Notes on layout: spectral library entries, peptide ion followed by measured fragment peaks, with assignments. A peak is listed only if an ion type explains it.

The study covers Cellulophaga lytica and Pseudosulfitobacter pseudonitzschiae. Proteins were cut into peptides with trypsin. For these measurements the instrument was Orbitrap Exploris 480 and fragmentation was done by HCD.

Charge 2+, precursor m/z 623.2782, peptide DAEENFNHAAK
m=102.055 i=2586 (immonium E)
m=129.102 i=9167 (y1-H2O+)
m=130.086 i=4011 (y1-NH3+)
m=147.113 i=10000 (y1+)
m=159.077 i=6730 (a2+)
m=187.071 i=6718 (b2+)
m=218.150 i=9747 (y2+)
m=316.115 i=3376 (b3+)
m=521.241 i=3147 (y9-H2O++)
m=687.361 i=2845 (y6+)
m=801.400 i=5747 (y7+)
m=913.411 i=1885 (y8-NH3+)
m=930.445 i=5494 (y8+)
Estimated confidence: 0.99